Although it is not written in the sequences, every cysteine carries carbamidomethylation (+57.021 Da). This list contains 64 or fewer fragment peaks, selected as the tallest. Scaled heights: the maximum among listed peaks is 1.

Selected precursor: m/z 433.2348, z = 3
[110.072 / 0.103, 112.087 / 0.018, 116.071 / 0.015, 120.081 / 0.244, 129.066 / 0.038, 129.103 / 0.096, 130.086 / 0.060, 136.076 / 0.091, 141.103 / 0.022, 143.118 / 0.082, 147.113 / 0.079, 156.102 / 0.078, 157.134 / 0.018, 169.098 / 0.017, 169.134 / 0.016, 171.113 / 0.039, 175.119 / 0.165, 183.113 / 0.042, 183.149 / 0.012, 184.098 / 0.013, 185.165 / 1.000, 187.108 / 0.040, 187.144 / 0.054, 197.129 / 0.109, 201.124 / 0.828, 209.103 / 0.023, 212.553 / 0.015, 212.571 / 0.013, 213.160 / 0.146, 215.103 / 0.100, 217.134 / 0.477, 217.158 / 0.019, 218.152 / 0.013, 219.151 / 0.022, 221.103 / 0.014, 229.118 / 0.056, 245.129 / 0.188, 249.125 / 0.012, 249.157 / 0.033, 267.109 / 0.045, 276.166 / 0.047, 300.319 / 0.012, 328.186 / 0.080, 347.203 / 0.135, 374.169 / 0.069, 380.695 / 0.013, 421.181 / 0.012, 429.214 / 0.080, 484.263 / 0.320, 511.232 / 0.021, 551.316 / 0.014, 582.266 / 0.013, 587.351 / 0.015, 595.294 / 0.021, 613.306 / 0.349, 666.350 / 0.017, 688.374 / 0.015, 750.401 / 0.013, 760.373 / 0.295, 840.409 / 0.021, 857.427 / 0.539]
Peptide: LIDVPFEHATR (very strong, 99%)
Molecular formula: C59H92N16O17
Precursor mass error: -0.0 ppm
Share of listed intensity explained: 38%
Bond coverage: 7 of 10
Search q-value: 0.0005
Stretches of unproven order: L1-V4
What each peak is: y1 +R = 175.119; y2 +T = 276.166; y3 +A = 347.203; y4 +H = 484.263; y5 +E = 613.306; y6 +F = 760.373; y6++ = 380.695; y7 +P = 857.427; y7++ = 429.214; y5-H2O = 595.294; internal IDV = 328.186; internal PFE = 374.169; internal PFEH = 511.232; internal PFEHA = 582.266; immonium H = 110.072; immonium R-NH3 = 112.087; immonium F = 120.081

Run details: For digestion, trypsin was used. What were the spectra measured on? Q Exactive.